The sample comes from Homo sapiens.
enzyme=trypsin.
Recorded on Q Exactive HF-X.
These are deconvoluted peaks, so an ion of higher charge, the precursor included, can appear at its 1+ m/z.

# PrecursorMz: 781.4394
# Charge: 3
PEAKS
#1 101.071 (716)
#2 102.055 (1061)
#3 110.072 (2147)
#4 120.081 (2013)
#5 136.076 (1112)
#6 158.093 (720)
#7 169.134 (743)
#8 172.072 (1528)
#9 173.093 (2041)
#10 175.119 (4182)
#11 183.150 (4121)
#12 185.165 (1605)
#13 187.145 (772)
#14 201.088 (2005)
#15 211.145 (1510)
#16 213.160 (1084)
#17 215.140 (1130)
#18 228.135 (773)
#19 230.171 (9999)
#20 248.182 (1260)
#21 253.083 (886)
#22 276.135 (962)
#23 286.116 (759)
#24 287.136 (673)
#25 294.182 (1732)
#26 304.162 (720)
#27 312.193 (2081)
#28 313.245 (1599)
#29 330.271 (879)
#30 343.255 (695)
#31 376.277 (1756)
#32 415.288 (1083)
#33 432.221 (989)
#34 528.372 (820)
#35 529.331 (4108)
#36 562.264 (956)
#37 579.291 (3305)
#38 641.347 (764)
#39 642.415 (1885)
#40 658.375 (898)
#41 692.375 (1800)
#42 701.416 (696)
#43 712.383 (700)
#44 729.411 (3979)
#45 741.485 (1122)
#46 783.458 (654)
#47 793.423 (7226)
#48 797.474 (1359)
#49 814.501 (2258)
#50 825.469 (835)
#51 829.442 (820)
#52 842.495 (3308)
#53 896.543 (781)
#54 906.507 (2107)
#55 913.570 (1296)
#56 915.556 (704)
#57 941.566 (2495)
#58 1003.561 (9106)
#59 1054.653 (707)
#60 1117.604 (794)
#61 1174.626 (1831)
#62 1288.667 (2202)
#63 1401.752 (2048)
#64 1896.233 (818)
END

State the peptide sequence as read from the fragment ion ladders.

Converting the precursor at m/z 781.4394 (3+) to neutral mass gives 2341.296 Da.

y series (read from the C-terminus; start 19.018, water plus a proton):
y1 175.119: +156.101 = R
y2 304.162: +129.043 = E
y3 432.221: +128.059 = Q
y4 579.291: +147.070 = F
y5 692.375: +113.084 = L/I
y6 793.423: +101.048 = T
y7 906.507: +113.084 = L/I
y8 1003.561: +97.054 = P
y9 1117.604: +114.043 = N
y10 1174.626: +57.022 = G
y11 1288.667: +114.041 = N
y12 1401.752: +113.085 = L/I
Last y -> MH+ (whole peptide): 940.55 = unidentified residues

The b-ion series, read from the N-terminus, with a start of 1.007 (one proton):
b2 201.088: +200.081 = a gap, perhaps A + E
b 729.411: +528.323 = unidentified residues
b 842.495: +113.084 = L/I
b 941.566: +99.071 = V
b 1054.653: +113.087 = L/I

These steps get as far as [200.081][528.323]LVLNGNPLTLFQER, leaving the gaps open. Any L could be I.

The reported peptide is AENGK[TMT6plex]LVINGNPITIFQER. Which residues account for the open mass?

- AE: calculated 200.080, observed 200.081
- NGK[TMT6plex]: calculated 528.322, observed 528.323
Its calculated mass is 2341.296 Da, and the precursor gives 2341.296.

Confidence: near certain
Fragment ions:
ion	m/z
imm Q	101.071
imm E	102.055
imm F	120.081
y_1-NH3	158.093
internal NG	172.072
a_2	173.093
y_1	175.119
internal PI-CO	183.150
internal LV-CO	185.165
internal IT-CO	187.145
b_2	201.088
internal PI	211.145
internal LV	213.160
internal IT	215.140
internal IN	228.135
whole tag	230.171
internal FQ	276.135
internal NGN	286.116
a_3	287.136
internal PIT-H2O	294.182
y_2	304.162
internal PIT	312.193
internal GK[TMT6plex]	415.288
y_3	432.221
internal GK[TMT6plex]L	528.372
internal NGK[TMT6plex]	529.331
y_4-NH3	562.264
y_4	579.291
internal NGK[TMT6plex]L	642.415
internal ENGK[TMT6plex]	658.375
y_5	692.375
a_5	701.416
b_5-NH3	712.383
b_5	729.411
y_6	793.423
a_6	814.501
b_6-NH3	825.469
b_6	842.495
y_7	906.507
a_7	913.570
b_7	941.566
y_8	1003.561
b_8	1054.653
y_9	1117.604
y_10	1174.626
y_11	1288.667
y_12	1401.752